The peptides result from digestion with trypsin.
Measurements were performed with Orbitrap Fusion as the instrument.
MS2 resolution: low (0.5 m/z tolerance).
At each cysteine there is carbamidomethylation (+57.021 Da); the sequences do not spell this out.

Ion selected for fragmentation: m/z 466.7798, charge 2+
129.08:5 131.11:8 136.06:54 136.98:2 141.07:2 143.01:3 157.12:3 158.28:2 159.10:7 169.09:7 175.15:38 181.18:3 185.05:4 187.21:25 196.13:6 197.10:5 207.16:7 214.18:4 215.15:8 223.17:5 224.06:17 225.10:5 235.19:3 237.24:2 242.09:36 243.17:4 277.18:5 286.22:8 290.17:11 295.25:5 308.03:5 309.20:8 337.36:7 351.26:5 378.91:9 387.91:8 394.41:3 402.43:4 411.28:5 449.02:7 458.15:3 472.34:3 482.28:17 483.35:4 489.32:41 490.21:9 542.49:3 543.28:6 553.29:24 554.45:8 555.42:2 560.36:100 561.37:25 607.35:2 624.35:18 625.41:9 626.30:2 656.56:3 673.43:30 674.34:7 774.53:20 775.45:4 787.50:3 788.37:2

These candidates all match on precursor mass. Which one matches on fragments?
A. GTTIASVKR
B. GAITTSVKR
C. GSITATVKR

Answer: A

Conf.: 99%
Labelled peaks: 175.15 -> y1, 402.43 -> y3, 489.32 -> y4, 560.36 -> y5, 673.43 -> y6, 774.53 -> y7, 387.91 -> y7^2, 159.10 -> b2, 157.12 -> y1-18, 286.22 -> y2-17, 472.34 -> y4-17, 378.91 -> y7-18^2, 141.07 -> b2-18, 242.09 -> b3-18, 131.11 -> a2, 490.21 -> y4 13C, 561.37 -> y5 13C, 674.34 -> y6 13C, 775.45 -> y7 13C